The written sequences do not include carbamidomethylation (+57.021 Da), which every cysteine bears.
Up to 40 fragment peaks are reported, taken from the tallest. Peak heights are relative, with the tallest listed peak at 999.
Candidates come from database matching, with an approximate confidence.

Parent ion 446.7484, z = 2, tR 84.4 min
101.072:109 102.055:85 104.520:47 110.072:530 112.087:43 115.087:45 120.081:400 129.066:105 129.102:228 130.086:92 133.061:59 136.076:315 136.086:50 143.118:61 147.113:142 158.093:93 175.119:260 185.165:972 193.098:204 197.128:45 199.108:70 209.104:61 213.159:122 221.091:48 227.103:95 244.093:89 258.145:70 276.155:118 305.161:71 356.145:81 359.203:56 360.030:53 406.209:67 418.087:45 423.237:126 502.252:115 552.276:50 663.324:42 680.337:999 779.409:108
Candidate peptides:
1. LVGAETFR | confident
Elemental formula: C40H65N11O12; Theoretical neutral mass: 891.4814 Da; Bond coverage: 5 of 7; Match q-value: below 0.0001; Protein's organism: Bordetella bronchiseptica; Neutral mass: 891.482 Da
Peak annotations:
101.072 109 internal-GA-28
102.055 85 imm(E)
104.520 47 ?
110.072 530 ?
112.087 43 imm(R-17)
115.087 45 ?
120.081 400 imm(F)
129.066 105 internal-GA
129.102 228 ?
130.086 92 ?
133.061 59 ?
136.076 315 ?
136.086 50 ?
143.118 61 ?
147.113 142 ?
158.093 93 y1-17
175.119 260 y1
185.165 972 a2
193.098 204 ?
197.128 45 ?
199.108 70 ?
209.104 61 ?
213.159 122 b2
221.091 48 ?
227.103 95 ?
244.093 89 ?
258.145 70 ?
276.155 118 ?
305.161 71 y2-17
356.145 81 ?
359.203 56 ?
360.030 53 ?
406.209 67 y3-17
418.087 45 ?
423.237 126 y3
502.252 115 ?
552.276 50 y4
663.324 42 ?
680.337 999 y6
779.409 108 y7

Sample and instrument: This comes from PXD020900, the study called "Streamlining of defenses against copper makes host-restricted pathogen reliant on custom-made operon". Taxon: Bordetella bronchiseptica. Sample conditions: material: cells; medium: Stainer-Scholte medium. Proteolysis: trypsin. MS used: Q Exactive.